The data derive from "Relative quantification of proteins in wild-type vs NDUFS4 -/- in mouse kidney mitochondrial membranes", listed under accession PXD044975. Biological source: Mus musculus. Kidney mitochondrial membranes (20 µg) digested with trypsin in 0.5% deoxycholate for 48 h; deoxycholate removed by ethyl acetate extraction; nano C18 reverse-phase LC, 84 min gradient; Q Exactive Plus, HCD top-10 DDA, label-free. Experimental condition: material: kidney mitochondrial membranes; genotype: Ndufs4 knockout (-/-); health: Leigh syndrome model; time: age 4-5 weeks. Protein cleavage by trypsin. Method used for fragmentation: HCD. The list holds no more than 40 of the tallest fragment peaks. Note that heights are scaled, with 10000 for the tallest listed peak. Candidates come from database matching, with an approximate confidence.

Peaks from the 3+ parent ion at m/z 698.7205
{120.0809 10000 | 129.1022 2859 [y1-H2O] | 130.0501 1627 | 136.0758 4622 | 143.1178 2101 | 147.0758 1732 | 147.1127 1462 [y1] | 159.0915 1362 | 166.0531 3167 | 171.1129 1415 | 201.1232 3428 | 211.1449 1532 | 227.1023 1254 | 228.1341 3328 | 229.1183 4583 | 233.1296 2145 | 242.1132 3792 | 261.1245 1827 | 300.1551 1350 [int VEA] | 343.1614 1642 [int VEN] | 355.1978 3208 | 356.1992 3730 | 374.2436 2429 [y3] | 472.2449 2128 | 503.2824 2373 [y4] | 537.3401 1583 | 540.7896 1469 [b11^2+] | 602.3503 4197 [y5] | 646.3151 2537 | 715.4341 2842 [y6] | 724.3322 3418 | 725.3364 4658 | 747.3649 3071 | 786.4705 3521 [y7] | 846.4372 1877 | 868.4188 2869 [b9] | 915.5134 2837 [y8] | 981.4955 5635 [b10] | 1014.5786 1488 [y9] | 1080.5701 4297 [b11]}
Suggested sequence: AASVVHSTDLVVEAIVENLK
Match confidence: very strong
Close rivals: -
Formula: C92H156N24O31; Calculated mass: 2093.1368 Da; Error: +1.4 ppm; Matched intensity: 36%; Bond coverage: 10 of 19; Protein: Hydroxyacyl-coenzyme A dehydrogenase, mitochondrial (Hadh, Q61425); Residues: 106-125; Precursor neutral mass: 2093.140 Da; Termini: one end was not made by the enzyme; Residues whose order the peaks leave open: A1-D9, N18-L19